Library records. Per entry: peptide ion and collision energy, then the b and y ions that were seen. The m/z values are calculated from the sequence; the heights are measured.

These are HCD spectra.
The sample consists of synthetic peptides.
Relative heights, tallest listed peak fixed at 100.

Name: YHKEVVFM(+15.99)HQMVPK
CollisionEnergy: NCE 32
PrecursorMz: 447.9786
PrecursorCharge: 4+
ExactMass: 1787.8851
ions:
  147.11: 29  # y1
  244.17: 100  # y2
  279.64: 6  # b4++
  301.13: 42  # b2
  329.17: 10  # b5++
  343.23: 7  # y3
  370.20: 12  # y6++
  429.22: 4  # b3
  439.21: 13  # b10+++
  443.72: 7  # y7++
  474.27: 8  # y4
  517.25: 16  # y8++
  542.61: 7  # y13+++
  558.27: 22  # b4
  566.79: 8  # y9++
  594.29: 11  # b9++
  602.33: 10  # y5
  657.34: 13  # b5
  658.32: 18  # b10++
  739.39: 16  # y6

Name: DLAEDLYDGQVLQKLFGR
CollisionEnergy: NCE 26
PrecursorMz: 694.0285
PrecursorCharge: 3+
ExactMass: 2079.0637
ions:
  175.12: 1  # y1
  229.12: 64  # b2
  232.14: 3  # y2
  300.16: 29  # b3
  310.70: 1  # y5++
  374.73: 1  # y6++
  379.21: 4  # y3
  429.20: 12  # b4
  431.27: 2  # y7++
  480.80: 1  # y8++
  492.29: 3  # y4
  544.22: 8  # b5
  544.83: 1  # y9++
  573.34: 14  # y10++
  620.39: 2  # y5
  630.86: 25  # y11++
  657.31: 6  # b6
  712.39: 58  # y12++
  748.45: 3  # y6
  768.93: 26  # y13++
  820.37: 2  # b7
  826.44: 64  # y14++
  861.53: 4  # y7
  890.97: 59  # y15++
  926.48: 100  # y16++
  960.60: 2  # y8
  1088.66: 1  # y9
  1145.68: 2  # y10
  1260.71: 1  # y11
  1423.77: 1  # y12

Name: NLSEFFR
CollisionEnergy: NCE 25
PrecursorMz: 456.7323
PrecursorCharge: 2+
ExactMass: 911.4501
ions:
  175.12: 2  # y1
  228.13: 20  # b2
  299.65: 1  # y4++
  315.17: 2  # b3
  322.19: 3  # y2
  343.17: 1  # y5++
  399.71: 3  # y6++
  444.21: 1  # b4
  469.26: 8  # y3
  591.28: 1  # b5
  598.30: 13  # y4
  685.33: 100  # y5
  798.41: 3  # y6

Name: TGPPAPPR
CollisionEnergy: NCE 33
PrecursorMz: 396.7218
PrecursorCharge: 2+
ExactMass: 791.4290
ions:
  159.08: 7  # b2
  175.12: 9  # y1
  256.13: 3  # b3
  269.16: 33  # y5++
  272.17: 2  # y2
  317.69: 53  # y6++
  369.22: 20  # y3
  440.26: 10  # y4
  537.31: 100  # y5
  634.37: 10  # y6

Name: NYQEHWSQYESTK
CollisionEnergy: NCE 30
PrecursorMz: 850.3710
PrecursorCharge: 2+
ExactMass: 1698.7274
ions:
  147.11: 12  # y1
  248.16: 11  # y2
  278.11: 12  # b2
  335.19: 42  # y3
  406.17: 32  # b3
  464.24: 12  # y4
  535.21: 8  # b4
  583.27: 9  # y9++
  627.30: 23  # y5
  672.27: 41  # b5
  711.82: 27  # y11++
  755.36: 7  # y6
  793.35: 22  # y12++
  842.39: 100  # y7
  945.38: 7  # b7
  1028.47: 74  # y8
  1165.53: 53  # y9
  1365.55: 12  # b10
  1422.63: 7  # y11